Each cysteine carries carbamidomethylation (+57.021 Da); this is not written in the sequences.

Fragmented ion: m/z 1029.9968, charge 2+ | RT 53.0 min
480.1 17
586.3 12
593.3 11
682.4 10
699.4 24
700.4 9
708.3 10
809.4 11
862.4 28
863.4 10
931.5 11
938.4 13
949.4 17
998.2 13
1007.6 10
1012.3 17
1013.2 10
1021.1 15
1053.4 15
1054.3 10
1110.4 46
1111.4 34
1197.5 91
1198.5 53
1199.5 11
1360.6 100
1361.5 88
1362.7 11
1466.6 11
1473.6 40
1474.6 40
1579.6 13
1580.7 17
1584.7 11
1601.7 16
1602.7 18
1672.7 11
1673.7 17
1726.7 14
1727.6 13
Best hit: LCLAQLYSGDETDLFWK (prob. 0.99)
Modified residues: only the fixed ones
Formula: C94H139N21O29S
Mass error: +1.1 ppm
Intensity explained: 89%
Bond coverage: 13 of 16
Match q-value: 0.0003
Neutral mass: 2057.979 Da
Residues the ladder does not order: L1-L3, W16-K17
Labelled peaks:
480.1 17 y3
586.3 12 b5
593.3 11 y4
682.4 10 b6-NH3
699.4 24 b6
700.4 9 b6 isotope
708.3 10 y5
809.4 11 y6
862.4 28 b7
863.4 10 b7 isotope
931.5 11 b8-H2O
938.4 13 y7
949.4 17 b8
998.2 13 n/a
1007.6 10 n/a
1012.3 17 n/a
1013.2 10 n/a
1021.1 15 p-H2O^2
1053.4 15 y8
1054.3 10 y8 isotope
1110.4 46 y9
1111.4 34 y9 isotope
1197.5 91 y10
1198.5 53 y10 isotope
1199.5 11 n/a
1360.6 100 y11
1361.5 88 y11 isotope
1362.7 11 n/a
1466.6 11 b13
1473.6 40 y12
1474.6 40 y12 isotope
1579.6 13 b14
1580.7 17 n/a
1584.7 11 y13-NH3
1601.7 16 y13
1602.7 18 y13 isotope
1672.7 11 y14
1673.7 17 n/a
1726.7 14 b15
1727.6 13 b15 isotope

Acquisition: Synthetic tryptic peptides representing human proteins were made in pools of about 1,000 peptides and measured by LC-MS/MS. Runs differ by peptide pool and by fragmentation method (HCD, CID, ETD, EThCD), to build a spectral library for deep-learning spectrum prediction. Sample conditions: run type: standard; material: synthetic tryptic peptide pool. Note that the data were acquired on Orbitrap Fusion ETD with CID fragmentation. Fragment tolerance: 0.5 m/z. Sample: chemically synthesised peptides.